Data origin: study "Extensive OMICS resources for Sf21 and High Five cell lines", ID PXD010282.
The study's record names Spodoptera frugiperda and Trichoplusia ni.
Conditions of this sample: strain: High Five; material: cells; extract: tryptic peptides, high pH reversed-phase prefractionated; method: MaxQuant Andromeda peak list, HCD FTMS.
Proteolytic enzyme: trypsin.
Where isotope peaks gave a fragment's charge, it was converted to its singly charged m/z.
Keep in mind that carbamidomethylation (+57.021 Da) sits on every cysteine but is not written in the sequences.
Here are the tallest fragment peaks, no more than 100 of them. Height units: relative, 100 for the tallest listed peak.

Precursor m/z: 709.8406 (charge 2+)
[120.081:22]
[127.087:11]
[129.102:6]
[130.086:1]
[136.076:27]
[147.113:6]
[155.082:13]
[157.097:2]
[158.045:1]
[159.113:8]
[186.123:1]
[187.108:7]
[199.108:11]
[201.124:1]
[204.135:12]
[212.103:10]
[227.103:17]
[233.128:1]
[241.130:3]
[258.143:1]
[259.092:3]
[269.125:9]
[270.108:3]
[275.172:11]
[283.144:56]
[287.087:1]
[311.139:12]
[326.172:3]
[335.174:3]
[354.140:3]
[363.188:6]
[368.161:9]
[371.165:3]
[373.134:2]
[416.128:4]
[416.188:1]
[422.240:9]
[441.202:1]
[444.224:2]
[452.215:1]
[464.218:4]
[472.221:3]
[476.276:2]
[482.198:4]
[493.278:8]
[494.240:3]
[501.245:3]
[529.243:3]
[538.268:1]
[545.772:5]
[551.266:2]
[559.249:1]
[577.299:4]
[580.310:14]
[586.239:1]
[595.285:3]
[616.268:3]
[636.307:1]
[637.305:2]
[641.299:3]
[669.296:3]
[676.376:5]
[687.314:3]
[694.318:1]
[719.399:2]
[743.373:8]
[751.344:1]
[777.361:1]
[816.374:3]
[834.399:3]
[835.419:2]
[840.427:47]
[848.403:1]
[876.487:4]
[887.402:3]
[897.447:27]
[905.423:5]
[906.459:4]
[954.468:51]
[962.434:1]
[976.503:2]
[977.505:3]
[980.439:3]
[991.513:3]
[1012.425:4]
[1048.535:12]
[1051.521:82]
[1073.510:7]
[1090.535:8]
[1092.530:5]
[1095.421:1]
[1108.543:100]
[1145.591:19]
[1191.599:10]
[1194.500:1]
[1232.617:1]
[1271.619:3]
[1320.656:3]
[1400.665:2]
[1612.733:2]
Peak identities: y12 = 1108.54 | y11 = 1051.52 | a2 = 283.14 | y10 = 954.47 | y8 = 840.43 | y9 = 897.45 | imm Y = 136.08 | imm F = 120.08 | y6 = 580.31 | internal-GP = 155.08 | y2 = 204.14 | b2 = 311.14 | y3 = 275.17 | internal-GP-CO = 127.09 | internal-GPG = 212.10 | y4 = 422.24 | b3 = 368.16 | internal-GPGG = 269.13 | y5 = 493.28 | y7 = 743.37 | y12-H2O = 1090.54 | y2-NH3 = 187.11 | y1 = 147.11 | y1-H2O = 129.10 | y7-H2O++ = 363.19 | y12-H2O++ = 545.77 | internal-PGGPY = 472.22 | y1-NH3 = 130.09 | y13++ = 636.31 | y2-H2O = 186.12 | internal-PGGPYS = 559.25 | y3-NH3 = 258.14
Likeliest peptide: FYGPGGPYSAFAGK - 0.99
Modifications: none
Mass error: -0.0 ppm
Share of listed intensity explained: 71%
Bonds covered: 13 of 13
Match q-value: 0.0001
Precursor neutral mass: 1417.667 Da
Order not fixed by the main ion series: none